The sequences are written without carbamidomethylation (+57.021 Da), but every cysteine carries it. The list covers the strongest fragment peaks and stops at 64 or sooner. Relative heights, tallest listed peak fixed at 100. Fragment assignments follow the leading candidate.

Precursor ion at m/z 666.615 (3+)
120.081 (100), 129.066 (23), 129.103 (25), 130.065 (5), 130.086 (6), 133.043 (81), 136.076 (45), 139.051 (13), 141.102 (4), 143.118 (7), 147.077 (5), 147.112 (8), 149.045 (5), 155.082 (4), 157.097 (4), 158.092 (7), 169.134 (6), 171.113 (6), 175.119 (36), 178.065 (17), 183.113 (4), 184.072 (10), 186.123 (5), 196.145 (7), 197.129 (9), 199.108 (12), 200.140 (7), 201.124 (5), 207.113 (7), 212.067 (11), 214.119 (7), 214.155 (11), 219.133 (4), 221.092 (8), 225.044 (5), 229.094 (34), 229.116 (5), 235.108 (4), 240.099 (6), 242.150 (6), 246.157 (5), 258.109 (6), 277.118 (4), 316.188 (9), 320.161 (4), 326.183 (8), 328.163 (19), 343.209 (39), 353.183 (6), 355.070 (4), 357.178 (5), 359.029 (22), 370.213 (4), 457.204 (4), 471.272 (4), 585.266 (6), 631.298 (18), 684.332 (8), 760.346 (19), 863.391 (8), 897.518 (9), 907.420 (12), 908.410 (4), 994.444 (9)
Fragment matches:
* 175.119 = y1
* 246.157 = y2
* 343.209 = y3
* 471.272 = y4
* 631.298 = y5
* 760.346 = y6
* 907.420 = y7
* 994.444 = y8
* 229.094 = b2
* 328.163 = b3
* 457.204 = b4
* 585.266 = b5
* 684.332 = b6
* 158.092 = y1-NH3
* 326.183 = y3-NH3
* 212.067 = b2-NH3
* 186.123 = int NV-CO
* 207.113 = int SF-CO
* 214.119 = int NV
* 235.108 = int SF
* 240.099 = int EQ-H2O
* 258.109 = int EQ
* 277.118 = int FE
* 357.178 = int VEQ
* 120.081 = imm. F
* 133.043 = imm. C(cam)
Possible peptides:
1. NNVEQVCCSFECQPAR, probability 99%
Modifications: only the fixed ones
Formula: C79H124N26O29S3
Protein: Collagen alpha-1(VI) chain (COL6A1, P12109)
Residues: 241-256
Protein's organism: Homo sapiens
Observed mass: 1996.823 Da

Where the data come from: The material is from Homo sapiens. Sample details: strain: A549; time: 48 h; medium: DMEM + 10% FBS 24 h, then serum-free DMEM 24 h. Enzymatic digestion was performed using trypsin. Recorded with HCD fragmentation (instrument: Q Exactive).